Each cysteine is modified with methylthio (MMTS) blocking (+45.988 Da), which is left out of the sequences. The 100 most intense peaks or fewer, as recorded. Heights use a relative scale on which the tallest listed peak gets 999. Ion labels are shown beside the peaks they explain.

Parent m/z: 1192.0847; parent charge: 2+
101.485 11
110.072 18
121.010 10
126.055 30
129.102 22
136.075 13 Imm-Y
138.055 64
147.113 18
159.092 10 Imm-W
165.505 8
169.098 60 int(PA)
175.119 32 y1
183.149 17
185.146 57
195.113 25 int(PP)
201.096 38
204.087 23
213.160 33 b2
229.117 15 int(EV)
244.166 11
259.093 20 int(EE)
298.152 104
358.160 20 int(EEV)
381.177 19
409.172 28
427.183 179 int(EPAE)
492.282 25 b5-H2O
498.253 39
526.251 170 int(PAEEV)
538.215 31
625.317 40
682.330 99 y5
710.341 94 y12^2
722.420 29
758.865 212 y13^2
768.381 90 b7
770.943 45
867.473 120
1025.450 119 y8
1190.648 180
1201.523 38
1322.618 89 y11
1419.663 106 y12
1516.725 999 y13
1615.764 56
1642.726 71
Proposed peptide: VIEPAEEVPPPTVPMDYSWAR
Match confidence: high
Modified residues: none; Elemental formula: C109H163N25O33S; Theoretical neutral mass: 2382.1566 Da; Mass error: -0.7 ppm; Matched intensity: 68%; Cleavages seen: 8 of 20; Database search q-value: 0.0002

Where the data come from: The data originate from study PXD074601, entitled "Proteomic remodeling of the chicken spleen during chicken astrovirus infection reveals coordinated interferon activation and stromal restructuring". Organism of origin: Gallus gallus. Sample details: strain: specific-pathogen-free White Leghorn; material: spleen; time: 4 days post-infection. Peptides were produced with trypsin as the protease. The data come from Q Exactive.